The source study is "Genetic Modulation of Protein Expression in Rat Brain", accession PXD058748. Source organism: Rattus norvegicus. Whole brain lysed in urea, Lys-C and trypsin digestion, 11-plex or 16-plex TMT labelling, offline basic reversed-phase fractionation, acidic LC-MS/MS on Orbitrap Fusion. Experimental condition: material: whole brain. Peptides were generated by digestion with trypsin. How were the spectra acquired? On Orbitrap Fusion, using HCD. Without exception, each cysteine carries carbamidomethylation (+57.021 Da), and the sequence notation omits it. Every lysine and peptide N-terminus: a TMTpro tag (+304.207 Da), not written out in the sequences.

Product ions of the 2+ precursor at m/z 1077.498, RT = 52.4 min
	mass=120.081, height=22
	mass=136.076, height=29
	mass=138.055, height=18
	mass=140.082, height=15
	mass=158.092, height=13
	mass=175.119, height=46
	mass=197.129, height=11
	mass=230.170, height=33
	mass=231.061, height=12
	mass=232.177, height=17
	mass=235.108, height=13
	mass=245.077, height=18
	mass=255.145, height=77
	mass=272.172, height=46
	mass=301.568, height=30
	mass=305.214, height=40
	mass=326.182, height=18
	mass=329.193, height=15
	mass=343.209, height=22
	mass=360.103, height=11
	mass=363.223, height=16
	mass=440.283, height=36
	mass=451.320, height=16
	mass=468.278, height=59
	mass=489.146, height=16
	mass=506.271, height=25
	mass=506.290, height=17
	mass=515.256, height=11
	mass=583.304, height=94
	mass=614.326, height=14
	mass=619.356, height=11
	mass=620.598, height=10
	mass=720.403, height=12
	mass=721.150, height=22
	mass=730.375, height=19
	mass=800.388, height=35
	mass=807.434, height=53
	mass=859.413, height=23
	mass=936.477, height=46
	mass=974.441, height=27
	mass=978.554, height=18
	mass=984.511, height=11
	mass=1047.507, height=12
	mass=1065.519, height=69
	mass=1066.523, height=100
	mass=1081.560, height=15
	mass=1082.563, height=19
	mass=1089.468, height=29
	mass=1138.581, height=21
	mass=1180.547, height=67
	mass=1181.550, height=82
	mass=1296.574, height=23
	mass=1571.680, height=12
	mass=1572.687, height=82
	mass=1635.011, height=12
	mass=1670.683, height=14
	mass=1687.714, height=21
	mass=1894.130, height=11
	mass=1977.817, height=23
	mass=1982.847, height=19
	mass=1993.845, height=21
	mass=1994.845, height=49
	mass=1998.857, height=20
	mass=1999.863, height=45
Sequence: YDFEDDEESTIYAPR
Certainty: 0.99
Mods: only the fixed ones; Elemental formula: C89[13C]7H137N19[15N]2O35; Monoisotopic mass: 2152.9761 Da; Bonds covered: 14 of 14; Observed mass: 2152.981 Da; Order not shown by the fragments: none
Assignments:
	mass=120.081, height=22 immonium F
	mass=136.076, height=29 immonium Y
	mass=138.055, height=18 unassigned
	mass=140.082, height=15 unassigned
	mass=158.092, height=13 y1-NH3
	mass=175.119, height=46 y1
	mass=197.129, height=11 unassigned
	mass=230.170, height=33 unassigned
	mass=231.061, height=12 int. DD
	mass=232.177, height=17 unassigned
	mass=235.108, height=13 int. YA
	mass=245.077, height=18 int. ED
	mass=255.145, height=77 y2-NH3
	mass=272.172, height=46 y2
	mass=301.568, height=30 unassigned
	mass=305.214, height=40 whole tag
	mass=326.182, height=18 y3-NH3
	mass=329.193, height=15 unassigned
	mass=343.209, height=22 y3
	mass=360.103, height=11 int. EDD
	mass=363.223, height=16 unassigned
	mass=440.283, height=36 a1
	mass=451.320, height=16 unassigned
	mass=468.278, height=59 b1
	mass=489.146, height=16 int. EDDE
	mass=506.271, height=25 y4
	mass=506.290, height=17 unassigned
	mass=515.256, height=11 unassigned
	mass=583.304, height=94 b2
	mass=614.326, height=14 unassigned
	mass=619.356, height=11 y5
	mass=620.598, height=10 unassigned
	mass=720.403, height=12 y6
	mass=721.150, height=22 unassigned
	mass=730.375, height=19 b3
	mass=800.388, height=35 unassigned
	mass=807.434, height=53 y7
	mass=859.413, height=23 b4
	mass=936.477, height=46 y8
	mass=974.441, height=27 b5
	mass=978.554, height=18 unassigned
	mass=984.511, height=11 unassigned
	mass=1047.507, height=12 y9-H2O
	mass=1065.519, height=69 y9
	mass=1066.523, height=100 unassigned
	mass=1081.560, height=15 unassigned
	mass=1082.563, height=19 unassigned
	mass=1089.468, height=29 b6
	mass=1138.581, height=21 unassigned
	mass=1180.547, height=67 y10
	mass=1181.550, height=82 y10 M+1
	mass=1296.574, height=23 unassigned
	mass=1571.680, height=12 y13
	mass=1572.687, height=82 unassigned
	mass=1635.011, height=12 unassigned
	mass=1670.683, height=14 unassigned
	mass=1687.714, height=21 unassigned
	mass=1894.130, height=11 unassigned
	mass=1977.817, height=23 unassigned
	mass=1982.847, height=19 unassigned
	mass=1993.845, height=21 unassigned
	mass=1994.845, height=49 unassigned
	mass=1998.857, height=20 unassigned
	mass=1999.863, height=45 unassigned